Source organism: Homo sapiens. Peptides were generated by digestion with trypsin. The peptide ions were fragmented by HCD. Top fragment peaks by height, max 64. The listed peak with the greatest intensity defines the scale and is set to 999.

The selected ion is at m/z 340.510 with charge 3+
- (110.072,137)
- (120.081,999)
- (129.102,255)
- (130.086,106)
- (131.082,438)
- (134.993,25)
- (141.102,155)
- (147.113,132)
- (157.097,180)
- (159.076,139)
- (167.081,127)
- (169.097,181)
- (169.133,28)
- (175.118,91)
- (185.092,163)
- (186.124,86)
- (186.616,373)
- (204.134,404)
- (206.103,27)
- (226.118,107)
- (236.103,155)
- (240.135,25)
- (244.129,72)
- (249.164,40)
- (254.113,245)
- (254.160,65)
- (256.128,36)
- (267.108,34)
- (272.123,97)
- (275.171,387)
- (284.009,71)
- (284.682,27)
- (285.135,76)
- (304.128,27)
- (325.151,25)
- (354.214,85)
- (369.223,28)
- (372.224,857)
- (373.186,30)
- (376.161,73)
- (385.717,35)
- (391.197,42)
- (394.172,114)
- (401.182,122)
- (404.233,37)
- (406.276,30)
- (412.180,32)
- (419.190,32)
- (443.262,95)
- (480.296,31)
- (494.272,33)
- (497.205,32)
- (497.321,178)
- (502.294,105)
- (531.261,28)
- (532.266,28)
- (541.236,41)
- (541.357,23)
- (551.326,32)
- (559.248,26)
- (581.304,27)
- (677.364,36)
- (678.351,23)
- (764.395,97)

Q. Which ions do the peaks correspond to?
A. {"y(1) +K": 147.113, "y(2) +G": 204.134, "y(3) +A": 275.171, "y(4) +P": 372.224, "y(4)++": 186.616, "y(5) +A": 443.262, "y(7) +SF": 677.364, "y(8) +S": 764.395, "b(2) +SA": 159.076, "b(3) +P": 256.128, "y(1)-H2O": 129.102, "y(1)-NH3": 130.086, "y(2)-H2O": 186.124, "y(4)-H2O": 354.214, "b(4)-H2O": 325.151, "b(5)-H2O": 412.180, "b(6)-H2O": 559.248, "a(2)": 131.082, "internal AP-CO": 141.102, "internal PS-CO": 157.097, "internal PS-H2O": 167.081, "internal AP": 169.097, "internal PS": 185.092, "internal PAG": 226.118, "internal APA": 240.135, "internal PSS-H2O": 254.113, "internal PSS": 272.123, "internal PSSF": 419.190, "imm. F": 120.081}

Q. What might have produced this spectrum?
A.
#1 SAPSSFAPAGK, 99%

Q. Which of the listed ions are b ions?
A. b2 and b3.

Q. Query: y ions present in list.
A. y1, y2, y3, y4, y5, y7 and y8.

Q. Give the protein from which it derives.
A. Proline and serine-rich protein 2 (PROSER2, Q86WR7), residues 354 to 364.

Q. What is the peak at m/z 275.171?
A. Assignment for m/z 275.171: y(3), i.e. the last 3 residues (AGK), charge 1+.